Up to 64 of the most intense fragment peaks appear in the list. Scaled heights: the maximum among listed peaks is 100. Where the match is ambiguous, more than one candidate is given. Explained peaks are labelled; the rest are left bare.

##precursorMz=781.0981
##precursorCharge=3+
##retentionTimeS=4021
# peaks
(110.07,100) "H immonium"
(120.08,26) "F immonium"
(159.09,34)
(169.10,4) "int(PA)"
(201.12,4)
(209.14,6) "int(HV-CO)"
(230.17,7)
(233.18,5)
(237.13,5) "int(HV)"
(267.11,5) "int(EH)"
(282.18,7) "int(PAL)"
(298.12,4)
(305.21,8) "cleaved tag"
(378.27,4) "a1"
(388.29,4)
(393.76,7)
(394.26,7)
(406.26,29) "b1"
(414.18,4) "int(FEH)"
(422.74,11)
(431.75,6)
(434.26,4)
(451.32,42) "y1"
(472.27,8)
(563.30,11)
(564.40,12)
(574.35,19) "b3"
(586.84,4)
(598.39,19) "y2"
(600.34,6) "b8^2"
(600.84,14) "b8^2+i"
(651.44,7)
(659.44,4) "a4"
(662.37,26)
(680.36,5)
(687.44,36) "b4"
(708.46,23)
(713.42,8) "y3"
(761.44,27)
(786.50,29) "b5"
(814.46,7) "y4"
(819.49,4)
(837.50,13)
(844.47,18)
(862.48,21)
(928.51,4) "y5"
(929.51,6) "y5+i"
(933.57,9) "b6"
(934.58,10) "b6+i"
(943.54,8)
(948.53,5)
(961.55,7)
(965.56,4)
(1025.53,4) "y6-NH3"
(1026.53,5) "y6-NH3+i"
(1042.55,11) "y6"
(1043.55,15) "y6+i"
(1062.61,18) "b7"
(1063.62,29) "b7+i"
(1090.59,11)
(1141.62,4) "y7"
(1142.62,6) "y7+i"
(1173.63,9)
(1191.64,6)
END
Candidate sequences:
1. (tmtpro)-TPALVFEHVNNTDFK(tmtpro) via the M+1 peak	highly likely, 90%
Mods: a TMTpro tag on the N-terminus and a TMTpro tag on K15 | Elemental formula: C95[13C]14H168N22[15N]4O30 | Monoisotopic mass: 2339.2771 Da | Neutral mass: 2340.272 Da (M+1 peak)

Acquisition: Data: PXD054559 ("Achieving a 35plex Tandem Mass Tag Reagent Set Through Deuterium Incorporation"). Sample species: Homo sapiens. Digestion protease: trypsin. Fragmentation by HCD.